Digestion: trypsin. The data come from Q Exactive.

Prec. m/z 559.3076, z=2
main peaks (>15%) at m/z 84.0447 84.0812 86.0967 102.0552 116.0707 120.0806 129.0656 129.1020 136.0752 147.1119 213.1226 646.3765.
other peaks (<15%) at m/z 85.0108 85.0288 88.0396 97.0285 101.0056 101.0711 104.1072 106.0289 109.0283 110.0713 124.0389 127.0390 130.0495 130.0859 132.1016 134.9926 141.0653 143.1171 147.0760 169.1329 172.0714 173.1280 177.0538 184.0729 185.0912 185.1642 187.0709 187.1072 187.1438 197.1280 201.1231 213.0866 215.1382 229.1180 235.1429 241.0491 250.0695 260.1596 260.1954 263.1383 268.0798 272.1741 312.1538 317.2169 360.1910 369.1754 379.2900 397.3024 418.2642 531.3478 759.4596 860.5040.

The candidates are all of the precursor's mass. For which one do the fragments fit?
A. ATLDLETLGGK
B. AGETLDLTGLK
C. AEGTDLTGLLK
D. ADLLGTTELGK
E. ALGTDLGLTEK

B, which is AGETLDLTGLK.

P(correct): 0.99
Ions assigned:
* 86.0967 = immonium L/I
* 102.0552 = immonium E
* 84.0447 = immonium E-H2O
* 84.0812 = immonium K-NH3
* 129.1020 = y1-H2O
* 646.3765 = y6
* 129.0656 = b2
* 147.1119 = y1
* 418.2642 = y4
* 317.2169 = y3
* 101.0711 = a2
* 531.3478 = y5
* 130.0859 = y1-NH3
* 759.4596 = y7
* 860.5040 = y8
* 260.1954 = y2
* 88.0396 = immonium D